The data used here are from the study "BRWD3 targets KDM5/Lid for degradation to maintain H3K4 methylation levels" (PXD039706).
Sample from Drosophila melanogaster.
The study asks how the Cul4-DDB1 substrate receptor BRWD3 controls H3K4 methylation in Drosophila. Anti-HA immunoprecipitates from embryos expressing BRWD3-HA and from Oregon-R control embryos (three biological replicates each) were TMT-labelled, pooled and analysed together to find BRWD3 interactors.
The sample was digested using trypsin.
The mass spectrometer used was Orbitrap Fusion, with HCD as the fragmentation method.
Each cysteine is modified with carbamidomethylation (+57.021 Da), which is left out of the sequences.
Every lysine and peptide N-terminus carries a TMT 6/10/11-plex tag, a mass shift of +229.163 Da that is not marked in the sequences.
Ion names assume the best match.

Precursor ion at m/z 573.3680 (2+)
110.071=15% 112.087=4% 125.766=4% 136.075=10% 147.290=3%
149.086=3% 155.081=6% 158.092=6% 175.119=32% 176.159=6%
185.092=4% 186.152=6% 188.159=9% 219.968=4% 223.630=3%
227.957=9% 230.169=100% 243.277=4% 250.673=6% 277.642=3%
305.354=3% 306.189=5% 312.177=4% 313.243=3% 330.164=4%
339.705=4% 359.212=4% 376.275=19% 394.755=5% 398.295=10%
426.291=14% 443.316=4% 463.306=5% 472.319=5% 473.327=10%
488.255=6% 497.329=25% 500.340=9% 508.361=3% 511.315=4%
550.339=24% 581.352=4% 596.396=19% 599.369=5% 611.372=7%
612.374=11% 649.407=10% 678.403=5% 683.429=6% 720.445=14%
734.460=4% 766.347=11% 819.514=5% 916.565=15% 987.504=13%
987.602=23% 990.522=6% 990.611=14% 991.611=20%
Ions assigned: 230.169 = whole tag; 376.275 = y1; 398.295 = a2; 426.291 = b2; 463.306 = y2; 497.329 = b3; 550.339 = y3; 596.396 = b4; 649.407 = y4; 683.429 = b5; 720.445 = y5; 819.514 = y6
Best match: PVAVSSK, probability 0.99
PTMs: only the fixed ones
Theoretical neutral mass: 1144.7222 Da
Mass error: -0.6 ppm
Cleavages seen: 6 of 6
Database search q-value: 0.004
Protein match: Aspartate--tRNA ligase, cytoplasmic (AspRS, Q9XYM1)
Residues: 149-155
Protein's organism: Drosophila melanogaster
Observed mass: 1144.721 Da
Order not fixed by the main ion series: none